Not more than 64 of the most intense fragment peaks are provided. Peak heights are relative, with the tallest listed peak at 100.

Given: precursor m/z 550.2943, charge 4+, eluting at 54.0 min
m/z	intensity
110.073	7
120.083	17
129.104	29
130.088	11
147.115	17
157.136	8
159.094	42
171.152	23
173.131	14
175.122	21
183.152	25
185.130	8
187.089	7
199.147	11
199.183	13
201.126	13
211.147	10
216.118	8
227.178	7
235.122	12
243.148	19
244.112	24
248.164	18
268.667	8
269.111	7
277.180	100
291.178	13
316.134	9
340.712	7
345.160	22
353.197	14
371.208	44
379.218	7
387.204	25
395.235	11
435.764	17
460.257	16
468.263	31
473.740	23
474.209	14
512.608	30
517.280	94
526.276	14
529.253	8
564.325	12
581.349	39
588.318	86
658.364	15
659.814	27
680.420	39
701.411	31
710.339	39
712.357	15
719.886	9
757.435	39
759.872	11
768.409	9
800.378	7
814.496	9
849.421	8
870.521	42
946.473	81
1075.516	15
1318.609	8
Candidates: {"NKQPIVVTGWEPHWMFTK": "99%"}
PTMs: none; Calculated mass: 2197.1143 Da; Mass error: +15.4 ppm; Matched intensity: 55%; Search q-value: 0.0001; From protein: Glycine/betaine ABC transporter (opuAC, A0A1D2K3G7); Organism: Brochothrix thermosphacta; Observed mass: 2197.148 Da
Assignments: 110.07 is Imm-H, 120.08 is Imm-F, 129.10 is y1-H2O, 130.09 is y1-NH3, 147.12 is y1, 159.09 is Imm-W, 171.15 is int. VV-CO, 173.13 is int. VT-CO, 183.15 is int. PI-CO, 199.15 is int. VV, 201.13 is int. VT, 211.15 is int. PI, 216.12 is int. GW-CO, 235.12 is int. PH, 243.15 is b2, 244.11 is int. GW, 248.16 is y2, 291.18 is b5^2, 316.13 is int. WE, 340.71 is b6^2, 345.16 is int. TGW, 353.20 is b3-H2O, 371.21 is b3, 395.24 is y3, 468.26 is b4, 473.74 is y7^2, 526.28 is y4, 529.25 is y8-H2O^2, 564.33 is b5-NH3, 581.35 is b5, 659.81 is y10^2, 680.42 is b6, 710.34 is y11^2, 712.36 is y5, 759.87 is y12^2, 849.42 is y6, 946.47 is y7, 1075.52 is y8

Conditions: The digest was prepared with trypsin. Recorded with HCD fragmentation (instrument: Q Exactive HF-X).